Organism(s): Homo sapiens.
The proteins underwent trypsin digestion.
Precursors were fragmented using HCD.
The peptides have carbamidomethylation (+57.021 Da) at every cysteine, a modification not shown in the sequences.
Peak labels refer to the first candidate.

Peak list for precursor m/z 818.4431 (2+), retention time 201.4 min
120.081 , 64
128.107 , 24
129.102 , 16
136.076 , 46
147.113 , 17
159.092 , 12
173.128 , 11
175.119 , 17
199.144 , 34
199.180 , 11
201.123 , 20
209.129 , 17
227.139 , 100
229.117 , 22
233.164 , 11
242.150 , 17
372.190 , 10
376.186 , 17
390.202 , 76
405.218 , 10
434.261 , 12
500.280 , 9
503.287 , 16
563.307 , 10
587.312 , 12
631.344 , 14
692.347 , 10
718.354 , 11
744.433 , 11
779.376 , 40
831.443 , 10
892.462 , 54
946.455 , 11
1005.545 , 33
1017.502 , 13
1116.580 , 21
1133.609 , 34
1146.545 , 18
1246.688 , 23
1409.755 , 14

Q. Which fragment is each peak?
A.
227.139	b2+
390.202	b3+
892.462	y8+
136.076	immonium Y
779.376	y7+
1133.609	y10+
199.144	a2+
1005.545	y9+
128.107	a1+
1246.688	y11+
1116.580	y10-NH3+
201.123	int(LS)
209.129	b2-H2O+
147.113	y1+
242.150	int(LQ)
503.287	b4+
129.102	y1-H2O+
631.344	b5+
1409.755	y12+
434.261	y4+
173.128	int(LS-CO)
744.433	b6+
372.190	b3-H2O+
563.307	y5+
692.347	y6+

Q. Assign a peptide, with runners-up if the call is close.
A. [+42.0106]-LAYLQILSEETSVK
Conf.: confident

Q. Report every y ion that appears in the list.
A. y1, y4, y5, y6, y7, y8, y9, y10, y11 and y12.